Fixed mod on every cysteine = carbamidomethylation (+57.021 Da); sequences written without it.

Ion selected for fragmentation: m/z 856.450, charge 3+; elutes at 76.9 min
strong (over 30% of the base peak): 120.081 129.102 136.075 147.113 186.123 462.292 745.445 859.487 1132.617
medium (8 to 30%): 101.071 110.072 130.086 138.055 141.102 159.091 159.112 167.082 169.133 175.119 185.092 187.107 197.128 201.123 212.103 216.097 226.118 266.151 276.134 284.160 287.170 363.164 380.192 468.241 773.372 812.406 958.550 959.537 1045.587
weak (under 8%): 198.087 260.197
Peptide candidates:
- GKTPVFQSSQTSSVSSVNPSVTTIK with an M+1 precursor (probable)
Modified residues: none
Molecular formula: C110H184N30O40
Intensity explained: 54%
Backbone bonds with an ion: 10 of 24
Protein: Golgin subfamily A member 5 (GOLGA5, Q8TBA6)
Order not shown by the fragments: G1-K2, P4-V14, P19-V21
Fragment ions: y1 (147.113) | y2 (260.197) | y4 (462.292) | y7 (745.445) | y8 (859.487) | y9 (958.550) | y10 (1045.587) | y11 (1132.617) | b2 (186.123) | b3 (287.170) | y1-18 (129.102) | y1-17 (130.086) | internal-PSV-18 (266.151) | internal-PSV (284.160) | internal-FQS (363.164) | imm Q (101.071) | imm F (120.081)

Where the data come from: The sample was sourced from Homo sapiens. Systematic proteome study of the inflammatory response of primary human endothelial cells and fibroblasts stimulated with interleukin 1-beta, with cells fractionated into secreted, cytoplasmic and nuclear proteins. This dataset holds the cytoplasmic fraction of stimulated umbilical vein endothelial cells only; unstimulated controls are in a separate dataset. Proteins were subjected to digestion with trypsin. Fragmentation method: HCD.